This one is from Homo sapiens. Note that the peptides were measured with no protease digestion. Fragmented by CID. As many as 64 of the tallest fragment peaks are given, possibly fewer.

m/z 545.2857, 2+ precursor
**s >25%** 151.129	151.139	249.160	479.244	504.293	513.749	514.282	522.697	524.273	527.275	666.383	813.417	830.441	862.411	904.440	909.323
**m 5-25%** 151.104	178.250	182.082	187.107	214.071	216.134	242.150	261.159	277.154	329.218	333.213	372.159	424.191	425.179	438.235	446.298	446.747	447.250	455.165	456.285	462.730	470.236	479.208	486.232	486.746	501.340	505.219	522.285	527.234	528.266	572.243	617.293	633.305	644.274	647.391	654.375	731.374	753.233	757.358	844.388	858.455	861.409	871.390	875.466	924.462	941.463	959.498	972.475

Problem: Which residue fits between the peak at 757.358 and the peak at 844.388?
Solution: Difference 87.030, in line with serine (S) (residue mass 87.032).

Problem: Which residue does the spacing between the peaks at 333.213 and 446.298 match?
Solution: Here the gap is 113.085, a match for leucine or isoleucine (L/I) with its residue mass of 113.084.

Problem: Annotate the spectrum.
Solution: [(333.213, "y3 +SKV"), (446.298, "y4 +I"), (666.383, "y6 +GY"), (813.417, "y7 +M(ox)"), (277.154, "b2 +YI"), (424.191, "b3 +M(ox)"), (644.274, "b5 +GY"), (757.358, "b6 +I"), (844.388, "b7 +S"), (972.475, "b8 +K"), (486.746, "b8^2"), (249.160, "a2"), (329.218, "int(ISK)")]

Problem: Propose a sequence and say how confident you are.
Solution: YIM(ox)GYISKV
Conf.: secure, 99%
Not ruled out: none

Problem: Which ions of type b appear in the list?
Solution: b2, b3, b5, b6, b7 and b8.

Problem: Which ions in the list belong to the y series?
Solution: y3, y4, y6 and y7.